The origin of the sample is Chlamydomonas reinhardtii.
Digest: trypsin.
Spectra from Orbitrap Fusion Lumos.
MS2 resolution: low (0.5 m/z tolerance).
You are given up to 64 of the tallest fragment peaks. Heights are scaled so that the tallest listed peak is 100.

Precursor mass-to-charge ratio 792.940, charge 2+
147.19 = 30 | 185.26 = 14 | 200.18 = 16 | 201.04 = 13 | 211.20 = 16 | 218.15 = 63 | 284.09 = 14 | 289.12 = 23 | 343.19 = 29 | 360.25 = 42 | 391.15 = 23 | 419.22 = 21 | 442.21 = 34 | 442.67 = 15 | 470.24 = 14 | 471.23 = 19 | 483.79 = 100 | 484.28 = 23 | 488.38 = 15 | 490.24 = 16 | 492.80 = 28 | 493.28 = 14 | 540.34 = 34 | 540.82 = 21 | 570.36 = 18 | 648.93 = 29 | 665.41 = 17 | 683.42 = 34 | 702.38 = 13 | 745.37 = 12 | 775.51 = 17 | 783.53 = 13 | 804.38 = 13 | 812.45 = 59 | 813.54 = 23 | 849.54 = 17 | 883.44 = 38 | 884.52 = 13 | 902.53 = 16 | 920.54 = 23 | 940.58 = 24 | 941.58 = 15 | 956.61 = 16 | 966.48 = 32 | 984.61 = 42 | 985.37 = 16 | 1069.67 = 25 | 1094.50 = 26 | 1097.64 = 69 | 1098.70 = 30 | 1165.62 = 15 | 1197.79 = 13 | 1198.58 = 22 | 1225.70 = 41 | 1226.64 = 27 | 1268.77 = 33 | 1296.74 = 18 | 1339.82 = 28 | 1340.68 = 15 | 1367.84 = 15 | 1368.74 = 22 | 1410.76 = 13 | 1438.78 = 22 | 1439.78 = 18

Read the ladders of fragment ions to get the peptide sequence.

Neutral mass 1583.865 Da (precursor m/z 792.940, 2+).

Take water plus a proton (19.018) as the start and read the y series from the C-terminus:
y1 147.19: +128.17 = K/Q
y2 218.15: +70.96 = A
y3 289.12: +70.97 = A
y4 360.25: +71.13 = A
y5 488.38: +128.13 = K/Q
y7 702.38: +214.00 = tentatively D + V, or L/I + T, order unknown
y9 902.53: +200.15 = tentatively A + E, or L/I + S, or T + V, order unknown
Spacing between the final y ion and MH+: 682.34 = an unread stretch

Starting from a proton (1.007), the b series reads from the N-terminus:
b 570.36: +569.35 = an unread stretch
b 683.42: +113.06 = L/I
b 812.45: +129.03 = E
b 883.44: +70.99 = A
b 984.61: +101.17 = T
b 1097.64: +113.03 = L/I
b 1225.70: +128.06 = K/Q
b 1296.74: +71.04 = A
b 1367.84: +71.10 = A
b 1438.78: +70.94 = A
Interval from the last b ion to the full peptide (MH+ less H2O): 128.08 = K/Q

Reading, N- to C-terminus: <gap 569.35>LEATL(K/Q)AAA(K/Q) (unresolved stretches are given as masses). Leu and Ile weigh the same, so both are written L.

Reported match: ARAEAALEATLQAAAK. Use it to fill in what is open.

569.35 Da is ARAEAA, whose residues add up to 569.292.
Calculated mass 1583.863 Da; observed 1583.865 Da.

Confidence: 99%
Annotation: {"y(1)": 147.19, "a(2) or y(2)-H2O": 200.18, "b(2)-NH3": 211.20, "y(2)": 218.15, "y(3)": 289.12, "y(4)-NH3": 343.19, "y(4)": 360.25, "b(9)++": 442.21, "y(5)-H2O": 470.24, "a(5) or y(5)-NH3": 471.23, "y(5)": 488.38, "b(10)++": 492.80, "b(6)": 570.36, "b(13)++": 648.93, "b(7)-H2O": 665.41, "b(7)": 683.42, "y(7)": 702.38, "b(8)": 812.45, "b(8) isotope": 813.54, "b(9)": 883.44, "y(9)": 902.53, "b(10)-H2O": 966.48, "b(10)": 984.61, "y(11)-NH3 or a(11)": 1069.67, "b(11)": 1097.64, "b(11) isotope": 1098.70, "b(12)": 1225.70, "b(12) isotope": 1226.64, "b(13)": 1296.74, "b(14)": 1367.84, "a(15)": 1410.76, "b(15)": 1438.78, "b(15) isotope": 1439.78}